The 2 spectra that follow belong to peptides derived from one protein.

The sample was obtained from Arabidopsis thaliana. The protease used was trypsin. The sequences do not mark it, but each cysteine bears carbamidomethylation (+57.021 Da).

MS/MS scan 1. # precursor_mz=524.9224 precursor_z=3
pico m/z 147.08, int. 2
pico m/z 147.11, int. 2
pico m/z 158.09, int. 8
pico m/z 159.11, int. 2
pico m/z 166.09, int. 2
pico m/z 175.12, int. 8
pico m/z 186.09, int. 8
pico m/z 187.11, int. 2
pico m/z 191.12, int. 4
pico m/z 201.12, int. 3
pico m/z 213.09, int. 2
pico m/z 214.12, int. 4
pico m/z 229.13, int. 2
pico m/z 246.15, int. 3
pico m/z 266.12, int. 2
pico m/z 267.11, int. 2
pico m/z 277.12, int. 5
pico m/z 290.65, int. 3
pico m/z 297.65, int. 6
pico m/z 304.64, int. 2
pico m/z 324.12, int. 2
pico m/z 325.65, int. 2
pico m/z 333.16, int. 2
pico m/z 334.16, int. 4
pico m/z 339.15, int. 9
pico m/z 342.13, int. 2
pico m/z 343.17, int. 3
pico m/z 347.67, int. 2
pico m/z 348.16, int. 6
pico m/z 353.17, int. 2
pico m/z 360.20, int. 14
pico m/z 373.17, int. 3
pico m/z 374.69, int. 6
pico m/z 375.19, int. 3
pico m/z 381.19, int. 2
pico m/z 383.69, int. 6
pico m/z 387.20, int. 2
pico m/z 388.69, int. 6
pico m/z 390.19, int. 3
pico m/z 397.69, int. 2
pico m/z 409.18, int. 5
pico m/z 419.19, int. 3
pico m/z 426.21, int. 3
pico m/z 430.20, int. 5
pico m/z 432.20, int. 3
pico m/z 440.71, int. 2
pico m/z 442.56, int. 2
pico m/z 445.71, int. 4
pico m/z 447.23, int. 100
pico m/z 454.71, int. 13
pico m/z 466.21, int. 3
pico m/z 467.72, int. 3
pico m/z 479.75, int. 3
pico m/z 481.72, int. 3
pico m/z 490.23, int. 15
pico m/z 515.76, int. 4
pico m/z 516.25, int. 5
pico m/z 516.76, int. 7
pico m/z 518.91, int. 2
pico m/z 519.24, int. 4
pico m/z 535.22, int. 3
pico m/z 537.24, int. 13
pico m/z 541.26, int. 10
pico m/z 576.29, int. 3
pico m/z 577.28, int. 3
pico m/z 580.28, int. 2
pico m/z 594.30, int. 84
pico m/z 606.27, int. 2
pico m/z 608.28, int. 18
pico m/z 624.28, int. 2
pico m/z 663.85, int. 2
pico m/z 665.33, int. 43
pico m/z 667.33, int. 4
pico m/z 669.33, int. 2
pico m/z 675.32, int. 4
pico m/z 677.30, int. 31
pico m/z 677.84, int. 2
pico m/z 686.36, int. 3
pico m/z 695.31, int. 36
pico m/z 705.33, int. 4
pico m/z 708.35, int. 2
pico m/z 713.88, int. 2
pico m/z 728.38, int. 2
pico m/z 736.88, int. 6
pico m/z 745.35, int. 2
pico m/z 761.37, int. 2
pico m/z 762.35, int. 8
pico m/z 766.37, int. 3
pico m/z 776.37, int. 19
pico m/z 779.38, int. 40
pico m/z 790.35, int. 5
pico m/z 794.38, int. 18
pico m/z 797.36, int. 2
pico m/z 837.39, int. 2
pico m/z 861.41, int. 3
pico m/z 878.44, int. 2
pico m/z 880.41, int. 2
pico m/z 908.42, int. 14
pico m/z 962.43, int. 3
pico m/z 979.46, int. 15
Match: AAEHQASVNAFSNAR
Match probability: 99%
Identified fragments: 158.09 is y1-NH3 | 159.11 is SV-CO internal | 175.12 is y1 | 186.09 is NA internal | 187.11 is SV internal | 214.12 is VN internal | 229.13 is y2-NH3 | 246.15 is y2 | 266.12 is HQ internal | 267.11 is EH internal | 297.65 is y5^2 | 304.64 is b6^2 | 339.15 is b7-H2O^2 | 343.17 is y3-NH3 | 348.16 is b7^2 | 360.20 is y3 | 381.19 is y7-H2O^2 | 388.69 is b8-H2O^2 | 390.19 is y7^2 | 397.69 is b8^2 | 409.18 is b4 | 430.20 is y4-NH3 | 445.71 is b9-H2O^2 | 447.23 is y4 | 454.71 is b9^2 | 466.21 is AEHQ internal | 481.72 is b10-NH3^2 | 490.23 is b10^2 | 518.91 is precursor-H2O^3 | 519.24 is precursor-NH3^3 | 537.24 is b5 | 576.29 is y5-H2O | 577.28 is y5-NH3 | 580.28 is a6 | 594.30 is y5 | 608.28 is b6 | 665.33 is y6 | 677.30 is b7-H2O | 695.31 is b7 | 761.37 is y7-H2O | 762.35 is y7-NH3 | 776.37 is b8-H2O | 779.38 is y7 | 794.38 is b8 | 861.41 is y8-NH3 | 878.44 is y8 | 908.42 is b9 | 962.43 is b10-NH3 | 979.46 is b10

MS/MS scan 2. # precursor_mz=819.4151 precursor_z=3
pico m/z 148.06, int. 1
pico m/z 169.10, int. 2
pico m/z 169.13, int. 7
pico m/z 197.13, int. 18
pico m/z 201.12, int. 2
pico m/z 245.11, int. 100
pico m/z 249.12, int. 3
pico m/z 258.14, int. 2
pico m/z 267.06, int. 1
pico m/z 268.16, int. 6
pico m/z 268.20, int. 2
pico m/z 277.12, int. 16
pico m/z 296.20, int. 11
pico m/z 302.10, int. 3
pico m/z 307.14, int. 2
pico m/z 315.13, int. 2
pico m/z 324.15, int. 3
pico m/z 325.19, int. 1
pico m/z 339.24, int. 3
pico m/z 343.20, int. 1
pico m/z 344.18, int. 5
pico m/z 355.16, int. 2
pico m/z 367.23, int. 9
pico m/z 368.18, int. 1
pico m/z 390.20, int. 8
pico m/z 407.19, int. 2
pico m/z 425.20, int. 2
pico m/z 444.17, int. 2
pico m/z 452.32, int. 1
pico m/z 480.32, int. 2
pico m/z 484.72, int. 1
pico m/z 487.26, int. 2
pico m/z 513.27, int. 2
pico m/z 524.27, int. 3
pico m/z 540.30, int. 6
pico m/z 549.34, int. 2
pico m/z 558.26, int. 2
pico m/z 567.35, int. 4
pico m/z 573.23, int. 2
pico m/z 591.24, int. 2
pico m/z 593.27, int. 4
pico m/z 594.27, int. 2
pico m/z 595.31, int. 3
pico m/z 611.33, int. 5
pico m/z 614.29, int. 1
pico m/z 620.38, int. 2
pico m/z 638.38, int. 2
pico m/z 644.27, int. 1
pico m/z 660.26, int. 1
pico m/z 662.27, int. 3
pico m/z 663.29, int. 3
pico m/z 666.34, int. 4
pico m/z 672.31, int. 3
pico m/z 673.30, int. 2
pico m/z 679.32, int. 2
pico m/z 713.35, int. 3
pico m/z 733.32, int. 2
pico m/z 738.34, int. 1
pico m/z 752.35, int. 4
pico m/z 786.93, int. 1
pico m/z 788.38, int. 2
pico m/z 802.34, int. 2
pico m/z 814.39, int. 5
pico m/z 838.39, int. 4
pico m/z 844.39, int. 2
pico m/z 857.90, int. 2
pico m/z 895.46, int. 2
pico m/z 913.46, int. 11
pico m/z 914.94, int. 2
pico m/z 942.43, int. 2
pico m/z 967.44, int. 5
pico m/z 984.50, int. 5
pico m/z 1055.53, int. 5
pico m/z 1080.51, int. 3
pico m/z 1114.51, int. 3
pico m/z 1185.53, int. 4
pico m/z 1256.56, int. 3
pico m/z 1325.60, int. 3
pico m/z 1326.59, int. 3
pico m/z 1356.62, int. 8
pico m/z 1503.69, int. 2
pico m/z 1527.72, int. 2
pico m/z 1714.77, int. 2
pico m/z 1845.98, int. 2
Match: FELPPETVAAGDEFAASLAPVVPE
Match probability: 99%
Identified fragments: 148.06 is y1 | 169.10 is AP internal | 169.13 is PV-CO internal | 197.13 is PV internal | 201.12 is TV internal | 245.11 is y2 | 249.12 is a2 | 268.16 is APV internal | 277.12 is b2 | 296.20 is PVV internal | 302.10 is GDE internal | 315.13 is AAGD internal | 324.15 is PPE internal | 343.20 is TVAA internal | 344.18 is y3 | 367.23 is APVV internal | 390.20 is b3 | 425.20 is PPET internal | 487.26 is b4 | 524.27 is PPETV internal | 540.30 is y5 | 595.31 is PPETVA internal | 611.33 is y6 | 713.35 is b6 | 814.39 is b7 | 895.46 is b8-H2O | 913.46 is b8 | 984.50 is b9 | 1055.53 is b10 | 1356.62 is b13 | 1503.69 is b14 | 1714.77 is b17-H2O

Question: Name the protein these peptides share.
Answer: (thale cress) hypothetical protein (AXX17_At5g56720, A0A178UDG0).

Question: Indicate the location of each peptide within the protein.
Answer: AAEHQASVNAFSNAR (219-233), FELPPETVAAGDEFAASLAPVVPE (234-257).

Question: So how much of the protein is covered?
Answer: Coverage 6% (39/646 residues).